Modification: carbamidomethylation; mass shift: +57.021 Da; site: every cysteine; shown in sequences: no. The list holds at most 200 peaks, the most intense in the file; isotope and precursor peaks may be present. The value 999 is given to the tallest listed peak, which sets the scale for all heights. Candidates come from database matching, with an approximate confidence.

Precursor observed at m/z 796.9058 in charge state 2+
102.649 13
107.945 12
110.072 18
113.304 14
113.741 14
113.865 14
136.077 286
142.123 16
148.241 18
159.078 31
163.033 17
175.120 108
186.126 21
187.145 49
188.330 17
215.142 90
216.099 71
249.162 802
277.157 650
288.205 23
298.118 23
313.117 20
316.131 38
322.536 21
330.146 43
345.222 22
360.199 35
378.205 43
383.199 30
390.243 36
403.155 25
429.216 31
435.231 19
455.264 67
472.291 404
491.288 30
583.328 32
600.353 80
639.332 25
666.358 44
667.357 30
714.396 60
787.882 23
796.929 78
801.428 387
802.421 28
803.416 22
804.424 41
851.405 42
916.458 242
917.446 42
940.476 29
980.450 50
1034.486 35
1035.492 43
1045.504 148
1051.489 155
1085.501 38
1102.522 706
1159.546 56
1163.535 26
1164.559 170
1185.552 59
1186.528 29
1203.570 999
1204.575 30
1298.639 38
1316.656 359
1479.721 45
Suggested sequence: IYITGQ[+0.9840]DSNQPSLR 0.99
Theoretical neutral mass: 1591.7842 Da | Matched intensity: 80% | Bonds covered: 12 of 13 | Neutral mass: 1591.797 Da | Order taken from the database: P11-S12
Fragment assignments: 1203.570: y11+; 249.162: a2+; 1102.522: y10+; 277.157: b2+; 472.291: y4+; 801.428: y7+; 1316.656: y12+; 136.077: Imm-Y; 916.458: y8+; 1045.504: y9+; 175.120: y1+; 215.142: IT internal; 600.353: y5+; 455.264: y4-NH3+; 714.396: y6+; 1185.552: y11-H2O+; 187.145: IT-CO internal; 1479.721: y13+; 378.205: YIT internal; 330.146: SNQ internal; 1085.501: y10-NH3+; 1298.639: y12-H2O+; 390.243: b3+; 583.328: y5-NH3+; 159.078: TG internal; 1204.575: y11+ isotope; 491.288: b4+; 288.205: y2+; 435.231: YITG internal

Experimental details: Enzymatic digestion was performed using trypsin. Which instrument and fragmentation? Orbitrap Fusion Lumos and HCD.